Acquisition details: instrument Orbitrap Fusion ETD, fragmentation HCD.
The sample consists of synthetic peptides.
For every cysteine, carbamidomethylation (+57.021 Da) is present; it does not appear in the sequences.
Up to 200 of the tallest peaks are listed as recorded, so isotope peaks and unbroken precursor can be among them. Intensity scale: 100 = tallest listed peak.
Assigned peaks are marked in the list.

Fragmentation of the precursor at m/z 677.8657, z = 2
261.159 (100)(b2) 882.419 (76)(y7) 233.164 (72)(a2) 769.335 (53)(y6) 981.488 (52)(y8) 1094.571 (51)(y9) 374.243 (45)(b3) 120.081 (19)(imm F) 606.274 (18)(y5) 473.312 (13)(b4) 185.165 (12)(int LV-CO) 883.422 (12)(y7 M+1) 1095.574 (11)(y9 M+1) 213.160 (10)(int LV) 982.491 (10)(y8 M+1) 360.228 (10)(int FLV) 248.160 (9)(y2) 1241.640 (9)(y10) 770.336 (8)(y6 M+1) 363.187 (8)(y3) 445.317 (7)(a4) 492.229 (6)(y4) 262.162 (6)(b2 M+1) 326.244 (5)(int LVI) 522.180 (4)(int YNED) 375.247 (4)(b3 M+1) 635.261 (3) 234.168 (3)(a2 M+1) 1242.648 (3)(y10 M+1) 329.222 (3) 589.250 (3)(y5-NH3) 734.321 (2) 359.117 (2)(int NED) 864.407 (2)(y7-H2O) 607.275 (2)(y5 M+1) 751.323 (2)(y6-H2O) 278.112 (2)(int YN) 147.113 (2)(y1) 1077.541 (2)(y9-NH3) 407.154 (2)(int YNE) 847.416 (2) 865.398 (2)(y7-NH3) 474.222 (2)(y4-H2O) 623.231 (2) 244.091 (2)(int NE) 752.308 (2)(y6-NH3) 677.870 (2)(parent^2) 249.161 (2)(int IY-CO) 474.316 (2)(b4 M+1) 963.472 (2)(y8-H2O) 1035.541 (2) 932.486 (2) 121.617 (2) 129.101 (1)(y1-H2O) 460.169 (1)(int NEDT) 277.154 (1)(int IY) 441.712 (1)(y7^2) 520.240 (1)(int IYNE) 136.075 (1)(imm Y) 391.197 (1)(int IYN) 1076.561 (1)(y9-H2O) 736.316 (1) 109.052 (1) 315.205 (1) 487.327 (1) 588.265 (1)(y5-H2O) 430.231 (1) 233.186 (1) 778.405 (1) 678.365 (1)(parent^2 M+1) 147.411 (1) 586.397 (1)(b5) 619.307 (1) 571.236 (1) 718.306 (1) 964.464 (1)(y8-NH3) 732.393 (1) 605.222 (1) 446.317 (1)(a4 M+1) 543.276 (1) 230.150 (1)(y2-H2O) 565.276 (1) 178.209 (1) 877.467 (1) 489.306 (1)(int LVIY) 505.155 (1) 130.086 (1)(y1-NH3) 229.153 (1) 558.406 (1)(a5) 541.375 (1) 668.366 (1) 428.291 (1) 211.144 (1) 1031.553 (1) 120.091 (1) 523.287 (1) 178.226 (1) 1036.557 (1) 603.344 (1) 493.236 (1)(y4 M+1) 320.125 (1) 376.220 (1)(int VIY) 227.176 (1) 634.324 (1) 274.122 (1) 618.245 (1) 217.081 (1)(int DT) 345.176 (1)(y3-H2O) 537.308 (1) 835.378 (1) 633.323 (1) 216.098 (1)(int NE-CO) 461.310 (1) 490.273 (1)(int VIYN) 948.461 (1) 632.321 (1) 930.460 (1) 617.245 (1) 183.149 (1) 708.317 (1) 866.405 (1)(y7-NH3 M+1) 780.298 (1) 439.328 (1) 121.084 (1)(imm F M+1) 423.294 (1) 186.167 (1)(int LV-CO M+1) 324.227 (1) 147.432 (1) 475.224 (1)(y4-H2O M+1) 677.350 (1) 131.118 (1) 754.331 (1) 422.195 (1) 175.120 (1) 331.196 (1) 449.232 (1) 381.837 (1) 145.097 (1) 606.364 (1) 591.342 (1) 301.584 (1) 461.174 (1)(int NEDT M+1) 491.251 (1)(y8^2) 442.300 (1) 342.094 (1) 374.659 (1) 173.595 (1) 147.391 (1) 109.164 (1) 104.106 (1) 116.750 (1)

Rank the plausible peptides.
IFLVIYNEDTK
Match probability: 0.99

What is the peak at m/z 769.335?
m/z 769.335 is due to y6, that is, the last 6 residues (YNEDTK), charge 1+.

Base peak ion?
It is b2 at m/z 261.159: the first 2 residues (IF), charge 1+.

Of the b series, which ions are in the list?
b2, b3, b4 and b5.